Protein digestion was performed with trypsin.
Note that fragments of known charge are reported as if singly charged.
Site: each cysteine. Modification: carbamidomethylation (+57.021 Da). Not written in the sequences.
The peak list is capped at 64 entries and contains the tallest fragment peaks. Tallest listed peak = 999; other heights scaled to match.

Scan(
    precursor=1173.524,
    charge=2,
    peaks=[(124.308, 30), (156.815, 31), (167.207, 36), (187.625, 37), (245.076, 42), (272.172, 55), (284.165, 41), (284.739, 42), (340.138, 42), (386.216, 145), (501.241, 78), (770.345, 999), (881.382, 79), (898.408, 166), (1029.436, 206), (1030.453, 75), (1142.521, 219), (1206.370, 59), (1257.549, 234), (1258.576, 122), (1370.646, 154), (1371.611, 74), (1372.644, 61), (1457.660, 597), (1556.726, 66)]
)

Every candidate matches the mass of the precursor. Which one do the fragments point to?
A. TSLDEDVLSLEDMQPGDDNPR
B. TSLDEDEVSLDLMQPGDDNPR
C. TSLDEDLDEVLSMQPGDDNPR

Candidate B.

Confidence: very high, 99%
Interpreted peaks: {"245.076": "internal-DE", "272.172": "y2", "284.165": "b3-H2O", "386.216": "y3", "501.241": "y4", "770.345": "y7", "881.382": "y8-NH3", "898.408": "y8", "1029.436": "y9", "1142.521": "y10", "1257.549": "y11", "1370.646": "y12", "1457.660": "y13", "1556.726": "y14"}